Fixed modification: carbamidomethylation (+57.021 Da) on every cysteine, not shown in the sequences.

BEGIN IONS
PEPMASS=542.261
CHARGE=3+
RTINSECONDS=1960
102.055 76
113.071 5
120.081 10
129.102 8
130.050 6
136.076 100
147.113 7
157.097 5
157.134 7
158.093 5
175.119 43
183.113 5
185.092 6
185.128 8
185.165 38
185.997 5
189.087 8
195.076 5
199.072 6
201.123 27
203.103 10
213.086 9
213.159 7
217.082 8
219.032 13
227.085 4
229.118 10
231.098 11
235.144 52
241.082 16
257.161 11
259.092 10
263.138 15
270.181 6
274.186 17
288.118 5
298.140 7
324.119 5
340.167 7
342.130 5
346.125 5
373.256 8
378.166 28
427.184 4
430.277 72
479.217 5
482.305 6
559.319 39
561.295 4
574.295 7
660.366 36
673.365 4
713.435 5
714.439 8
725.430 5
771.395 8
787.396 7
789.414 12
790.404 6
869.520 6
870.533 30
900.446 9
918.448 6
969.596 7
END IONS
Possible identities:
  YVDLSEEETEGVVR [almost certain, 99%]
Cleavages seen: 10 of 13
Peaks accounted for: 102.055 E immonium | 129.102 int(GV-CO) | 136.076 Y immonium | 157.097 int(GV) | 158.093 y1-NH3 | 175.119 y1 | 183.113 int(LS-H2O) | 189.087 int(SE-CO) | 199.072 int(SE-H2O) | 201.123 int(LS) | 203.103 int(ET-CO) | 213.086 int(ET-H2O) | 217.082 int(SE) | 229.118 int(DL) | 231.098 int(ET) | 235.144 a2 | 241.082 int(EE-H2O) | 257.161 y2-NH3 | 259.092 int(EE) | 263.138 b2 | 274.186 y2 | 288.118 int(TEG) | 346.125 int(SEE) | 373.256 y3 | 378.166 b3 | 430.277 y4 | 559.319 y5 | 660.366 y6 | 771.395 y7-H2O | 789.414 y7 | 900.446 y8-H2O | 918.448 y8

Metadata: Proteolysis: trypsin. Which instrument and fragmentation? Q Exactive HF and HCD.